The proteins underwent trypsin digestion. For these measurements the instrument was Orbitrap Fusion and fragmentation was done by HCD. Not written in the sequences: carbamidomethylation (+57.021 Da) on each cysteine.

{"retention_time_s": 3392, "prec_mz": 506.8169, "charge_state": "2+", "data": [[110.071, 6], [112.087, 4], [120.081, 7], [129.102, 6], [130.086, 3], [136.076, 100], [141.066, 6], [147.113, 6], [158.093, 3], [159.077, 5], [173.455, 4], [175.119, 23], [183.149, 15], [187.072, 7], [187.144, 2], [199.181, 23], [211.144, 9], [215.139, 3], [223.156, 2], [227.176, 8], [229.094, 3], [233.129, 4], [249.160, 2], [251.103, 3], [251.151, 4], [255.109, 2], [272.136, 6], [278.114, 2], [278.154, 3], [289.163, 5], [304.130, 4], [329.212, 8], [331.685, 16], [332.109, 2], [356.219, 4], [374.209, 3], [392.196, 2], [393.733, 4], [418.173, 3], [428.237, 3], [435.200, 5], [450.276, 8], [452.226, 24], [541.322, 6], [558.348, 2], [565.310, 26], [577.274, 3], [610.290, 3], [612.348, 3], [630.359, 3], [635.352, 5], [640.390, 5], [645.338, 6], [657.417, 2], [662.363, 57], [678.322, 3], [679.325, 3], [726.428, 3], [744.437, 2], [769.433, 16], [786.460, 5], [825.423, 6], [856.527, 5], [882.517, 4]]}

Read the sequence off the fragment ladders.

With m/z 506.8169 and charge 2+, the precursor has a neutral mass of 1011.619 Da.

The y series goes from the C-terminus, and its starting value is water plus a proton (19.018):
y1 175.119: +156.101 = R
y ion 558.348: +383.229 = a gap that this step does not resolve
y ion 657.417: +99.069 = V
y ion 786.460: +129.043 = E
Subtract the last y ion from the whole peptide (MH+): 226.17 = maybe L/I + L/I

Starting from a proton (1.007), the b series reads from the N-terminus:
b2 227.176: +226.169 = maybe L/I + L/I
b3 356.219: +129.043 = E

The steps fix [226.169]EV[383.229]R, where a mass stands for residues that they leave open.

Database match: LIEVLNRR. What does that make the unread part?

LI weighs 226.168, for the gap of 226.169.
LNR weighs 383.228, for the gap of 383.229.
Whole peptide: calculated 1011.619 Da, measured 1011.619.

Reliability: confident
Marked peaks: imm(R-NH3) (112.087); y1-NH3 (158.093); y1 (175.119); a2 (199.181); b2 (227.176); y5++ (329.212); b3 (356.219); y6++ (393.733); y3-NH3 (428.237); y7++ (450.276); y4-NH3 (541.322); y4 (558.348); y5-NH3 (640.390); y5 (657.417); y6-NH3 (769.433); y6 (786.460); y7-NH3 (882.517)
Apparently also in the isolation window: ADYPLYNR, 2+, precursor 506.25. Ions: b2 (187.072); y2 (289.163); y3 (452.226); y4 (565.310); y5 (662.363); y6 (825.423)